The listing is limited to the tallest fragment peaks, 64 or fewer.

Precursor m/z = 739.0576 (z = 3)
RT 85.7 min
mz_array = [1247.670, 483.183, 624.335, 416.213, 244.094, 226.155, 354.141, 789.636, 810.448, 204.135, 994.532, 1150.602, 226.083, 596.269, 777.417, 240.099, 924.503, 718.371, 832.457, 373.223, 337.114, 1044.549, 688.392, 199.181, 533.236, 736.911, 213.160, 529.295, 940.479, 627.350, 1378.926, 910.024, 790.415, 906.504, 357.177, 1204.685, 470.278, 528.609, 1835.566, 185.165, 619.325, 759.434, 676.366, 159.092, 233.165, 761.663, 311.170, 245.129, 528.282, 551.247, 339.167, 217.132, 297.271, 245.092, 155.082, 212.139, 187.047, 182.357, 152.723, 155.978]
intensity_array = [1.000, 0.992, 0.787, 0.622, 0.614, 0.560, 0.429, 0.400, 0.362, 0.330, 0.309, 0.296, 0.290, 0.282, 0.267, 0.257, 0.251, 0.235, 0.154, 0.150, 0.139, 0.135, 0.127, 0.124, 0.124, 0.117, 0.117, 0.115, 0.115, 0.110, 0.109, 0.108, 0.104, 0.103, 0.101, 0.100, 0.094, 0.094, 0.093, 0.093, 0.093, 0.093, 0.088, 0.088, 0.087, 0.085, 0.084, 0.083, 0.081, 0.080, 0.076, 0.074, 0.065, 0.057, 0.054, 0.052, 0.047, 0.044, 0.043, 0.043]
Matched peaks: 204.135 [y2], 416.213 [y4], 529.295 [y5], 676.366 [y6], 777.417 [y7], 940.479 [y8], 1150.602 [y10], 1247.670 [y11], 624.335 [y11 2+], 688.392 [y12 2+], 736.911 [y13 2+], 810.448 [y14 2+], 240.099 [b2], 354.141 [b3], 483.183 [b4], 596.269 [b5], 337.114 [b3-NH3], 217.132 [internal FP-CO], 226.083 [internal NE-H2O], 226.155 [internal PK], 244.094 [internal NE], 245.129 [internal FP], 339.167 [internal NEI-H2O], 357.177 [internal NEI], 373.223 [internal FPK], 470.278 [internal FPKP]
Candidate peptides:
* [-17.0265]-QQNEIFPKPPLYTFLPDGK | high
Chemical formula: C106H155N23O29
Calculated mass: 2214.1361 Da
Explained intensity: 68%
Bond coverage: 14 of 18
Taxon: Homo sapiens
Observed mass: 2214.151 Da
Order not fixed by the main ion series: Q1-Q2, P10-L11, P16-D17, G18-K19

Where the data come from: In terms of species, the sample is from Homo sapiens. Conditions of this sample: strain: U2OS; treatment: hydroxyurea; time: 2 h; extract: His10-SUMO-2 conjugate purification (denaturing). Protease used: trypsin. Fragmentation technique: HCD.